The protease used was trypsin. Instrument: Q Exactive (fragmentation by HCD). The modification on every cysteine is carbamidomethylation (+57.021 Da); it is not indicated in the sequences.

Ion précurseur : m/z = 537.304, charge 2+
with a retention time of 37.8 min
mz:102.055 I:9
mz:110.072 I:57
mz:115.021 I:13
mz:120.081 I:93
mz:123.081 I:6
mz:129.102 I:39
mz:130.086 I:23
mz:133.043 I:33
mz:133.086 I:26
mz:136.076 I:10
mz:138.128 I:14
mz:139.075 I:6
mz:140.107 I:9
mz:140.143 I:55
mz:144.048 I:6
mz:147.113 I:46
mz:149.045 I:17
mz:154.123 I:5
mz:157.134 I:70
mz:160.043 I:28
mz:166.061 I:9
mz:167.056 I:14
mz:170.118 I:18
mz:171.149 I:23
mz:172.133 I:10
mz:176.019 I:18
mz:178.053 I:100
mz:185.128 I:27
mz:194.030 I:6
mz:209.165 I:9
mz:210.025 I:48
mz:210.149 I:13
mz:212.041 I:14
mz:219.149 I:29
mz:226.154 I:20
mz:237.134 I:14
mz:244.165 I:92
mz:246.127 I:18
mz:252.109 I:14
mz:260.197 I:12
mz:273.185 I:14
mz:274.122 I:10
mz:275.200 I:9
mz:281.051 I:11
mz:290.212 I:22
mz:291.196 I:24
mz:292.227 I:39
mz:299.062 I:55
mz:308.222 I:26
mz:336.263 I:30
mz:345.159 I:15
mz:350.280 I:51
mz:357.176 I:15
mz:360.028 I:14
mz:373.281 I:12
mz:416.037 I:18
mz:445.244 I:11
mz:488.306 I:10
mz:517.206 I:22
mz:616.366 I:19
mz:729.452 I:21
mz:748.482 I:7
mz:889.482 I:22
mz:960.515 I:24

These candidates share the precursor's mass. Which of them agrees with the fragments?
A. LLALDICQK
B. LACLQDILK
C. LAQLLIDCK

Answer: B

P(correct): 99%
Annotation:
147.113: y1
260.197: y2
373.281: y3
488.306: y4
616.366: y5
729.452: y6
889.482: y7
445.244: y7 2+
960.515: y8
185.128: b2
345.159: b3
129.102: y1-H2O
130.086: y1-NH3
157.134: a2
133.043: immonium C(cam)